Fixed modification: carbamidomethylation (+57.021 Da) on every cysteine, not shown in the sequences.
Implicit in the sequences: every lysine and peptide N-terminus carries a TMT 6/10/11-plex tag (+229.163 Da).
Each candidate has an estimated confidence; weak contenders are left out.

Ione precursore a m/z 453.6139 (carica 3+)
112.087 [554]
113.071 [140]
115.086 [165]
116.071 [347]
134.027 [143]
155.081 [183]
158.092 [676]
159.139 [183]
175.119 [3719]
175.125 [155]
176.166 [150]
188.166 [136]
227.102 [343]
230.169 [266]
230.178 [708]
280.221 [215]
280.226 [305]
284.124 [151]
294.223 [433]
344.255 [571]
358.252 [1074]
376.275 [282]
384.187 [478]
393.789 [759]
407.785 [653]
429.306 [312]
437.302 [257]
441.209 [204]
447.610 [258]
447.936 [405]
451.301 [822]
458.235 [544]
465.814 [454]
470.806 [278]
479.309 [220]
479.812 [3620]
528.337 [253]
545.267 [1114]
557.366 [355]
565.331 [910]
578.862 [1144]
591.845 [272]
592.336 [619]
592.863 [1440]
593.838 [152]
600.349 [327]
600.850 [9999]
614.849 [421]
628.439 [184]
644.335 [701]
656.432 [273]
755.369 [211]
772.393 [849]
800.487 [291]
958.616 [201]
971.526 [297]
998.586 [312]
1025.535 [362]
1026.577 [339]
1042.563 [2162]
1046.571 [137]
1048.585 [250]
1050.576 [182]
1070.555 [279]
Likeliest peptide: KQVSGPER
Reliability: moderate
Could also be: none close
Peak identities: imm. R-NH3 112.087 | GP internal 155.081 | y1-NH3 158.092 | y1 175.119 | PE internal 227.102 | GPE internal 284.124 | b1++ 294.223 | b2++ 358.252 | y3-NH3 384.187 | b3++ 407.785 | y4-NH3 441.209 | precursor-H2O+++ 447.610 | precursor-NH3+++ 447.936 | b4++ 451.301 | y4 458.235 | b5-H2O++ 470.806 | b5++ 479.812 | b6++ 528.337 | y5 545.267 | b7++ 592.863 | y6 644.335 | y7-NH3 755.369 | y7 772.393 | b5 958.616

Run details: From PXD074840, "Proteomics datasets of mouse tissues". Species sampled: Mus musculus. Recorded for this sample: strain: C57BL/6N; sex: male and female mixed in TMT set. Peptides were generated by digestion with trypsin. Precursors were fragmented using HCD; instrument: Orbitrap Exploris 240.